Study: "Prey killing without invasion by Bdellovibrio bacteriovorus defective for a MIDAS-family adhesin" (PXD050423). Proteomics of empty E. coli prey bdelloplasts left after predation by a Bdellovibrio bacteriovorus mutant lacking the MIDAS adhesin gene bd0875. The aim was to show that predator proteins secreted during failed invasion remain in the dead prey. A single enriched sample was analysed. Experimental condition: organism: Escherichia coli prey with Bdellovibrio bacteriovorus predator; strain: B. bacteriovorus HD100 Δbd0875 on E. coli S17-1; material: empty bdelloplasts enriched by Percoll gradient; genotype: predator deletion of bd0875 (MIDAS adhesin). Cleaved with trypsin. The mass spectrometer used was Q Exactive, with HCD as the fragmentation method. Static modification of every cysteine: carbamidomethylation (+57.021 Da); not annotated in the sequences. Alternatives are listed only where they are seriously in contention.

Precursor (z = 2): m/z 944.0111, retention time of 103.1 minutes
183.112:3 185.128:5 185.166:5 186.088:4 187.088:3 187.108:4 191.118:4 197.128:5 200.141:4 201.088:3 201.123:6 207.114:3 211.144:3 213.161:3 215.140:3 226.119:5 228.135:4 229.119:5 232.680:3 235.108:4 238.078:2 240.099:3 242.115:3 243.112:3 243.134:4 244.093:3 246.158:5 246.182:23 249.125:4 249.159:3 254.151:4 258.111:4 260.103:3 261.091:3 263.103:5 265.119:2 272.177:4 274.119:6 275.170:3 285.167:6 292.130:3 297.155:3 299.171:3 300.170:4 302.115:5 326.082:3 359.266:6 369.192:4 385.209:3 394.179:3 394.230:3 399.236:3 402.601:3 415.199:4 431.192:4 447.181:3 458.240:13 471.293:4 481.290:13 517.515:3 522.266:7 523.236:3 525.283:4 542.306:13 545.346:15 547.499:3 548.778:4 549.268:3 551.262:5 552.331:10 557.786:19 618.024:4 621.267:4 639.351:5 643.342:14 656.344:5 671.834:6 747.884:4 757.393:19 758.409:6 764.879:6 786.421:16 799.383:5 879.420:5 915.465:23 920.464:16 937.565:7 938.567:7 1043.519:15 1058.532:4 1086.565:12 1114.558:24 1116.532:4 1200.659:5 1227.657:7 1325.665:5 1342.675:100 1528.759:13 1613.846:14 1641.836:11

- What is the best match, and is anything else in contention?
  RQPVASFEQALDWLVK 99%

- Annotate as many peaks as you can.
  1342.675 (b12); 1114.558 (b10); 246.182 (y2); 915.465 (b8); 557.786 (b10++); 786.421 (b7); 1043.519 (b9); 545.346 (y4); 1613.846 (a14); 643.342 (y5-NH3); 458.240 (b8++); 1528.759 (b13); 481.290 (b4); 1086.565 (a10); 1641.836 (b14); 552.331 (b5); 522.266 (b9++); 1227.657 (b11); 285.167 (b2); 274.119 (int. DW-CO); 764.879 (b13++); 359.266 (y3); 671.834 (b12++); 201.123 (int. LD-CO); 185.166 (int. LV-CO); 185.128 (int. AL); 639.351 (b6); 226.119 (int. QP); 1325.665 (b12-NH3); 229.119 (int. LD); 197.128 (int. PV); 302.115 (int. DW); 415.199 (int. LDW); 300.170 (int. WL); 258.111 (int. EQ); 235.108 (int. SF); 548.778 (b10-H2O++); 272.177 (int. WL-CO); 240.099 (int. EQ-H2O); 549.268 (b10-NH3++); 213.161 (int. LV); 399.236 (int. WLV); 207.114 (int. SF-CO)

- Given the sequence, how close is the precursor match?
  Theory gives m/z 944.0098; the error is then +1.4 ppm.

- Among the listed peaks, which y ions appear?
  y2, y3 and y4.

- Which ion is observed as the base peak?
  For m/z 1342.675, the assignment is b12: the first 12 residues (RQPVASFEQALD), charge 1+.